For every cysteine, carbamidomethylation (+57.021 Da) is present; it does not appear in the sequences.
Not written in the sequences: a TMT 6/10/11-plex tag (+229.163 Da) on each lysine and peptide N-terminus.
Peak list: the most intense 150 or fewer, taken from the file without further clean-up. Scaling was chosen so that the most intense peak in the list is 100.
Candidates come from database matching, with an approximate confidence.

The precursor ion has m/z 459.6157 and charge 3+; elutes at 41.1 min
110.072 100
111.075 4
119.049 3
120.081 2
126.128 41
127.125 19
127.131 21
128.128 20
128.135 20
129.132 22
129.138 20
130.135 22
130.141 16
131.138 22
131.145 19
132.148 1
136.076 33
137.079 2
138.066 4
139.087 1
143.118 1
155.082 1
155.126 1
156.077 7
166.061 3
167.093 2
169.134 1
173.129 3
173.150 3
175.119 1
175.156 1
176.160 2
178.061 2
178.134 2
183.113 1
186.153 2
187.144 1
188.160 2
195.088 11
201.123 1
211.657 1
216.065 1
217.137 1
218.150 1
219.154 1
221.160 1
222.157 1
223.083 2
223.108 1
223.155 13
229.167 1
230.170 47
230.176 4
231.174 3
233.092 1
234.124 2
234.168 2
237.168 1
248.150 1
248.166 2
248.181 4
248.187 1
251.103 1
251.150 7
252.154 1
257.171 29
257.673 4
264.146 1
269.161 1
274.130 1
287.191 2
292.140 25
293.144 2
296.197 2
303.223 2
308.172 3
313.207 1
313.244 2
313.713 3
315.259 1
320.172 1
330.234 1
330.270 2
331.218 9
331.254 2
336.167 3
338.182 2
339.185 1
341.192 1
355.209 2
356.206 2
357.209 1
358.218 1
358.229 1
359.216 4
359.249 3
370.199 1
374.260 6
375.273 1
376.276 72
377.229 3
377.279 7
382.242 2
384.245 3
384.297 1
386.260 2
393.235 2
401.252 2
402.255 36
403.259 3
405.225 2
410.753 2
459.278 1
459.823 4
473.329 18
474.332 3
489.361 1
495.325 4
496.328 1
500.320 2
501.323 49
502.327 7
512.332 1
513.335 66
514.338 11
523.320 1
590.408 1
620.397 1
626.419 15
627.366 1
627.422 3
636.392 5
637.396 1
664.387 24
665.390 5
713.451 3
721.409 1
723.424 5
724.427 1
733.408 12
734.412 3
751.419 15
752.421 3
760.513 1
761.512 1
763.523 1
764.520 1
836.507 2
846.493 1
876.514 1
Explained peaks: 376.276 = y1 +K | 513.335 = y2 +H | 257.171 = y2++ | 626.419 = y3 +L | 313.713 = y3++ | 713.451 = y4 +S | 876.514 = y5 +Y | 331.218 = b1 +T | 402.255 = b2 +A | 501.323 = b3 +V | 664.387 = b4 +Y | 751.419 = b5 +S | 359.249 = y1-NH3 | 495.325 = y2-H2O | 384.245 = b2-H2O | 733.408 = b5-H2O | 846.493 = b6-H2O | 303.223 = a1 | 374.260 = a2 | 473.329 = a3 | 636.392 = a4 | 723.424 = a5 | 173.129 = internal SL-CO | 183.113 = internal SL-H2O | 201.123 = internal SL | 223.108 = internal YS-CO | 223.155 = internal LH-CO | 233.092 = internal YS-H2O | 251.103 = internal YS | 251.150 = internal LH | 320.172 = internal SLH-H2O | 338.182 = internal SLH | 110.072 = H immonium | 136.076 = Y immonium | 230.170 = intact tag | 126.128 = tag reporter | 127.125 = tag reporter | 127.131 = tag reporter | 128.128 = tag reporter | 128.135 = tag reporter | 129.132 = tag reporter | 129.138 = tag reporter | 130.135 = tag reporter | 130.141 = tag reporter | 131.138 = tag reporter | 131.145 = tag reporter | 111.075 = H immonium iso1 | 132.148 = tag reporter iso1 | 137.079 = Y immonium iso1 | 231.174 = intact tag iso1 | 252.154 = internal LH iso1 | 257.673 = y2++ iso1 | 339.185 = internal SLH iso1 | 377.279 = y1 iso1 | 403.259 = b2 iso1 | 474.332 = a3 iso1 | 496.328 = y2-H2O iso1 | 502.327 = b3 iso1 | 514.338 = y2 iso1 | 627.422 = y3 iso1 | 637.396 = a4 iso1 | 665.390 = b4 iso1 | 724.427 = a5 iso1 | 734.412 = b5-H2O iso1 | 752.421 = b5 iso1
Assignment: TAVYSLHK
Match confidence: confident
Monoisotopic mass: 1375.8229 Da
Mass error: +1.7 ppm
Backbone bonds with an ion: 7 of 7
Protein match: rRNA N(6)-adenosine-methyltransferase METTL5 (METTL5, Q9NRN9)
Location: 151-158
Residues whose order the peaks leave open: none

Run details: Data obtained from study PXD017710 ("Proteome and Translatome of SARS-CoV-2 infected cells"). Taxonomy: Homo sapiens. Sample conditions: run type: fraction series; material: cells; fraction: 8. Digest: trypsin. MS2 spectra: HCD, acquired on Q Exactive HF.